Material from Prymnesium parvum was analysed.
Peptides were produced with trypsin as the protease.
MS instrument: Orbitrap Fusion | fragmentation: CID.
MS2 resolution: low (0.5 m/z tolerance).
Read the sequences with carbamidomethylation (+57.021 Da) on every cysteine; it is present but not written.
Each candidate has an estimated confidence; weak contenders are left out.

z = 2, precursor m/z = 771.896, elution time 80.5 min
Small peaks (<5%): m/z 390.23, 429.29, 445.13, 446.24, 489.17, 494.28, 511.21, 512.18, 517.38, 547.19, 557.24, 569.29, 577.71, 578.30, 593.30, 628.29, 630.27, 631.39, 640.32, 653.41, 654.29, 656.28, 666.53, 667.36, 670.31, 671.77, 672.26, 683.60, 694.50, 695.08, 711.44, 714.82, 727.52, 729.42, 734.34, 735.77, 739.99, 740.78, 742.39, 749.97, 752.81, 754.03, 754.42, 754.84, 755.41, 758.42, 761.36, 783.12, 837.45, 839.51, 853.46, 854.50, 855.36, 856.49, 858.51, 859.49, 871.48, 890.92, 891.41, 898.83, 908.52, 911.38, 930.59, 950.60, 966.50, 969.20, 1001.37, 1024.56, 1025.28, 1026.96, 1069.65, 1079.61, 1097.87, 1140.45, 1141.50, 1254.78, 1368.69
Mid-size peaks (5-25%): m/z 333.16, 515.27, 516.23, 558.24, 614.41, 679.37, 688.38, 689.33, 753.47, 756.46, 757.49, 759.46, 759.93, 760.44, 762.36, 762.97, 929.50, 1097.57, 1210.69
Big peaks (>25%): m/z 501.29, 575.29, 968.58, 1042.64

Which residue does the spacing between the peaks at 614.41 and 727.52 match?
The match is leucine or isoleucine (L/I): gap 113.11, residue mass 113.08.

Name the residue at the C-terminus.
It is arginine (R).

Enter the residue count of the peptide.
15 residues long.

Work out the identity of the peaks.
501.29 y5+ | 614.41 y6+ +L | 727.52 y7+ +L | 968.58 y10+ +PGS | 1097.57 y11+ +E | 1210.69 y12+ +L | 679.37 y13++ +M[Oxidation] | 333.16 b3+ +NAM[Oxidation] | 446.24 b4+ +L | 575.29 b5+ +E | 729.42 b7+ +PG | 929.50 b9+ +SL | 1042.64 b10+ +L | 1368.69 b14+ | 853.46 y9-H2O+ | 854.50 y9-NH3+ | 950.60 y10-H2O+ | 557.24 b5-H2O+ | 558.24 b5-NH3+ | 1024.56 b10-H2O+ | 547.19 a5+ | 762.97 precursor-H2O++ | 855.36 y9-NH3+ M+1 | 930.59 b9+ M+1

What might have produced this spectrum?
NAM[Oxidation]LEPGSLLPTGAR
Certainty: very strong, 99%

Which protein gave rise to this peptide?
Gamma carbonic anhydrase (AB1Y20_008146, A0AB34IU48), residues 173 to 187.